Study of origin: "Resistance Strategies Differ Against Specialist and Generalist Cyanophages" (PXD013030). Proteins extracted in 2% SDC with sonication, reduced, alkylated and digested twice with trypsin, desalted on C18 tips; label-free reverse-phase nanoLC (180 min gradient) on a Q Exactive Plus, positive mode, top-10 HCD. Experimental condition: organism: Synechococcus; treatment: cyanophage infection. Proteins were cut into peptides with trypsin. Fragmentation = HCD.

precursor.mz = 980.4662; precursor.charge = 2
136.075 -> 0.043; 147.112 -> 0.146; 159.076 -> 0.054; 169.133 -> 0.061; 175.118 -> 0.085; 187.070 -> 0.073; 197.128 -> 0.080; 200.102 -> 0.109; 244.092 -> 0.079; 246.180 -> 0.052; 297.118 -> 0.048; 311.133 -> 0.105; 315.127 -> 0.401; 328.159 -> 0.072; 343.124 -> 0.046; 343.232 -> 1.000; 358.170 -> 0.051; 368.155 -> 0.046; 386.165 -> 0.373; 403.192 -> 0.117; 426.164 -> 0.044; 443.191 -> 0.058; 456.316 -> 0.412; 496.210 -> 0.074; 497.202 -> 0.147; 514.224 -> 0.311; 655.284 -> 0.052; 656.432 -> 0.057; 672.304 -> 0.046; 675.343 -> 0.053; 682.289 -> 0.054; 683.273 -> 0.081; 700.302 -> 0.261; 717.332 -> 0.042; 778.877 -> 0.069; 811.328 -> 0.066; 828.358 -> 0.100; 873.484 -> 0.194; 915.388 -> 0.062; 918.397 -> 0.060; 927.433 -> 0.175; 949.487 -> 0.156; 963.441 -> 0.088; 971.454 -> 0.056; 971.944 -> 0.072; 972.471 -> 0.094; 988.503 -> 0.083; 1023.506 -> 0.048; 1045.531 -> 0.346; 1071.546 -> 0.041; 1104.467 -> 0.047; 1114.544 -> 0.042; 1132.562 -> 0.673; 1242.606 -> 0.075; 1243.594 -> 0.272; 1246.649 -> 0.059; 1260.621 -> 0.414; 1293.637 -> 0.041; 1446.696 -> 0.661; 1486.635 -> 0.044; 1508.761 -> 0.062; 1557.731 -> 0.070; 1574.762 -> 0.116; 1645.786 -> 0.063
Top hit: ADQAQWQSGDGC(cam)TVLPVK
Confidence in the match: firm
Modified residues: carbamidomethylation on C12
Monoisotopic mass: 1958.9156 Da
Matched intensity: 83%
Bonds covered: 14 of 17
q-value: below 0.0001
Labelled peaks:
136.075 -> 0.043 (?); 147.112 -> 0.146 (y1); 159.076 -> 0.054 (a2); 169.133 -> 0.061 (int. PV-CO); 175.118 -> 0.085 (?); 187.070 -> 0.073 (b2); 197.128 -> 0.080 (int. PV); 200.102 -> 0.109 (int. QA); 244.092 -> 0.079 (int. DQ); 246.180 -> 0.052 (y2); 297.118 -> 0.048 (b3-H2O); 311.133 -> 0.105 (?); 315.127 -> 0.401 (b3); 328.159 -> 0.072 (int. QAQ); 343.124 -> 0.046 (?); 343.232 -> 1.000 (y3); 358.170 -> 0.051 (a4); 368.155 -> 0.046 (b4-H2O); 386.165 -> 0.373 (b4); 403.192 -> 0.117 (?); 426.164 -> 0.044 (?); 443.191 -> 0.058 (?); 456.316 -> 0.412 (y4); 496.210 -> 0.074 (b5-H2O); 497.202 -> 0.147 (b5-NH3); 514.224 -> 0.311 (b5); 655.284 -> 0.052 (?); 656.432 -> 0.057 (y6); 672.304 -> 0.046 (a6); 675.343 -> 0.053 (?); 682.289 -> 0.054 (b6-H2O); 683.273 -> 0.081 (b6-NH3); 700.302 -> 0.261 (b6); 717.332 -> 0.042 (?); 778.877 -> 0.069 (y14-H2O^2+); 811.328 -> 0.066 (b7-NH3); 828.358 -> 0.100 (b7); 873.484 -> 0.194 (y8); 915.388 -> 0.062 (b8); 918.397 -> 0.060 (?); 927.433 -> 0.175 (?); 949.487 -> 0.156 (?); 963.441 -> 0.088 (?); 971.454 -> 0.056 (parent-H2O^2+); 971.944 -> 0.072 (parent-NH3^2+); 972.471 -> 0.094 (?); 988.503 -> 0.083 (y9); 1023.506 -> 0.048 (?); 1045.531 -> 0.346 (y10); 1071.546 -> 0.041 (?); 1104.467 -> 0.047 (?); 1114.544 -> 0.042 (y11-H2O); 1132.562 -> 0.673 (y11); 1242.606 -> 0.075 (y12-H2O); 1243.594 -> 0.272 (y12-NH3); 1246.649 -> 0.059 (?); 1260.621 -> 0.414 (y12); 1293.637 -> 0.041 (?); 1446.696 -> 0.661 (y13); 1486.635 -> 0.044 (?); 1508.761 -> 0.062 (?); 1557.731 -> 0.070 (y14-NH3); 1574.762 -> 0.116 (y14); 1645.786 -> 0.063 (y15)